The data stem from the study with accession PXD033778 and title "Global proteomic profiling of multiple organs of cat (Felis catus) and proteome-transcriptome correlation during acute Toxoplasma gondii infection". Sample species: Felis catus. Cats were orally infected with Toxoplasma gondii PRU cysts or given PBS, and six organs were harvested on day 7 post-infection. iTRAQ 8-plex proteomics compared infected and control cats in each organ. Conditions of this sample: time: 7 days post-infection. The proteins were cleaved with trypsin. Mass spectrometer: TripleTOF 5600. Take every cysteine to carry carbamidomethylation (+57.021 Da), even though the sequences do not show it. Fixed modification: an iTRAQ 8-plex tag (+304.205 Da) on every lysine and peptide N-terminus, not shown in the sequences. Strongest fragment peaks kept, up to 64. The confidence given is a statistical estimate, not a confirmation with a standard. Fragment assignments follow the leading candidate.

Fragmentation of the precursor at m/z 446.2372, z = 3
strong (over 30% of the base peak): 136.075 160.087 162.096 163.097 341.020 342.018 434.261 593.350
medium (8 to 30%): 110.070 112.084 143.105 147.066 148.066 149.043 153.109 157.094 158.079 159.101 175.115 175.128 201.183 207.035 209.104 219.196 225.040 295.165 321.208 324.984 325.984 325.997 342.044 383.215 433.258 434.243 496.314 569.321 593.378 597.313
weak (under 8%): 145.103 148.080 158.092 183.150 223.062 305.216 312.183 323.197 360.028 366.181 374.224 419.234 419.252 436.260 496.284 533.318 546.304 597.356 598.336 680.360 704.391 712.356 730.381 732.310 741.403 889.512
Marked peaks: 312.183 y2, 383.215 y3, 593.350 y5, 434.261 b1, 597.313 b2, 158.092 y1-17, 148.080 y2-17(2+), 569.321 a2, 110.070 imm(H), 136.075 imm(Y)
Shortlist:
  EYM[Oxidation]PLAHR [95%]
Mods: oxidation on M3 | Elemental formula: C52[13C]7H93N16[15N]O16S | Calculated mass: 1335.6912 Da | Error: -1.1 ppm | Backbone bonds with an ion: 5 of 7 | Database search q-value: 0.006 | Source protein: Indoleamine 2,3-dioxygenase 1 (IDO1, A0ABI7ZWV3) | Protein positions: 301-308 | Observed mass: 1335.690 Da